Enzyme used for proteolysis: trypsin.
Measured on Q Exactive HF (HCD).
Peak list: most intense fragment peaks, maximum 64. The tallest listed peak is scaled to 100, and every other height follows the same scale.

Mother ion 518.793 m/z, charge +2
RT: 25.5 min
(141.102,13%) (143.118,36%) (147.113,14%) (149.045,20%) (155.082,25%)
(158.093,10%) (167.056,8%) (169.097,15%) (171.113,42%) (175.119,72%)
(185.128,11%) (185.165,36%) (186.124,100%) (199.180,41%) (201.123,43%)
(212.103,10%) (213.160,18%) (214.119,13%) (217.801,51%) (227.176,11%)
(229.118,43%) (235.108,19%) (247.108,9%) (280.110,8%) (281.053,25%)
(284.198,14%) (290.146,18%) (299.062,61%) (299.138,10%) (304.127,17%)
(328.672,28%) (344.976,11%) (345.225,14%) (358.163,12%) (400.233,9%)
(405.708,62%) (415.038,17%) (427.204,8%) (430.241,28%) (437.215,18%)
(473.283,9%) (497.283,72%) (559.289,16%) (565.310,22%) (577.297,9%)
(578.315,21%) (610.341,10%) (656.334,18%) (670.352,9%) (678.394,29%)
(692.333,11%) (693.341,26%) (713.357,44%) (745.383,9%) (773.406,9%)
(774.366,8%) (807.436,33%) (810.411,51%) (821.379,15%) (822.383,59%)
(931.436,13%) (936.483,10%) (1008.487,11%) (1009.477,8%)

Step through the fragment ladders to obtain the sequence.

Precursor record: m/z 518.793 | charge 2+ | neutral mass 1035.571 Da.

The y ions, taken from the C-terminus, build up from water plus a proton (19.018):
y1 175.119: +156.101 = R
y? 430.241: +255.122 = a gap, not read here
y? 559.289: +129.048 = E
y? 656.334: +97.045 = P
y? 713.357: +57.023 = G
y? 810.411: +97.054 = P
Final y -> MH+: 226.17 = maybe L/I + L/I

So far the sequence reads <226.17>PGPE<255.122>R, with masses in place of the unread parts.

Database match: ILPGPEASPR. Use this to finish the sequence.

226.17: IL, 226.168 by calculation
255.122: ASP, 255.122 by calculation
Total: 1035.571 Da calculated, 1035.571 Da from the precursor.

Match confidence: secure, 99%
Peak assignments: 175.119 y1; 430.241 y4; 559.289 y5; 656.334 y6; 328.672 y6^2; 713.357 y7; 810.411 y8; 405.708 y8^2; 227.176 b2; 158.093 y1-NH3; 199.180 a2